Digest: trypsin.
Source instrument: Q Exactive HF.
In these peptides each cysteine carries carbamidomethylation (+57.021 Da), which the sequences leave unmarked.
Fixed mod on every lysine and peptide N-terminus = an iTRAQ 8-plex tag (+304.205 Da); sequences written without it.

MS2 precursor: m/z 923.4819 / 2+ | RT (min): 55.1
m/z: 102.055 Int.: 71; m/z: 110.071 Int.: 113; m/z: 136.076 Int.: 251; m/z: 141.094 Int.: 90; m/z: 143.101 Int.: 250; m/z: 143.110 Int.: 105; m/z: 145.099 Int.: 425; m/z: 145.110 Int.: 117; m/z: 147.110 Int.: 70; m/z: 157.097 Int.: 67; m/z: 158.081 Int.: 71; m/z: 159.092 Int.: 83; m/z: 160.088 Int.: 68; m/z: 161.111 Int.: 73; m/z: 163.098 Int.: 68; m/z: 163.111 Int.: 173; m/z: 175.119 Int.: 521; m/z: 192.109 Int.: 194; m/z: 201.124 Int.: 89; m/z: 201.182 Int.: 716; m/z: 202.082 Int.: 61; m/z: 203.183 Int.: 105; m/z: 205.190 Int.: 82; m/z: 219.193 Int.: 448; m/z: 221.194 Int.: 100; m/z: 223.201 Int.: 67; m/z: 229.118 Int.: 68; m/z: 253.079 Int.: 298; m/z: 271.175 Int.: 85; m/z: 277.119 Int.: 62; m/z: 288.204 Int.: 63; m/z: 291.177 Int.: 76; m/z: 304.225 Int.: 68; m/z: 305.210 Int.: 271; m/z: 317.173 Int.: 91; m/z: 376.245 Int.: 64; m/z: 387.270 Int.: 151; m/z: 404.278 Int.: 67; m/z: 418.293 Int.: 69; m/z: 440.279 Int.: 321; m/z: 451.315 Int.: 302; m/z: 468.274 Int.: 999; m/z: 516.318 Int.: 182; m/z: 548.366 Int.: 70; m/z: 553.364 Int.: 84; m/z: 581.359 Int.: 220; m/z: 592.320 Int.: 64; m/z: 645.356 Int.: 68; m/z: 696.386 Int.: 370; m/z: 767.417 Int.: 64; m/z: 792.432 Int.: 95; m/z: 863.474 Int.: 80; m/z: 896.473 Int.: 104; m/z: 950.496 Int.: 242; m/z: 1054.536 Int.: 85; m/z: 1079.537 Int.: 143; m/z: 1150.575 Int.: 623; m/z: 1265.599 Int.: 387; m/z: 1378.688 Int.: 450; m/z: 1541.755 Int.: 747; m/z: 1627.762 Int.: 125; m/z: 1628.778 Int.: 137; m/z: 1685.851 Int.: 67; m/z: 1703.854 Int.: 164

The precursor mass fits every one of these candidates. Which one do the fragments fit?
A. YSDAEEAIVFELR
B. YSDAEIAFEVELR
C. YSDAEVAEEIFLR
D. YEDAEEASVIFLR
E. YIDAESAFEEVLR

YIDAESAFEEVLR, candidate E.

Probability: 99%
Peak labels:
  102.055 imm. E
  136.076 imm. Y
  175.119 y1
  201.124 internal-ID-CO
  229.118 internal-ID
  271.175 y2-NH3
  277.119 internal-FE
  288.204 y2
  387.270 y3
  440.279 a1
  468.274 b1
  516.318 y4
  553.364 a2
  581.359 b2
  645.356 y5
  696.386 b3
  767.417 b4
  792.432 y6
  863.474 y7
  896.473 b5
  950.496 y8
  1054.536 b7
  1079.537 y9
  1150.575 y10
  1265.599 y11
  1378.688 y12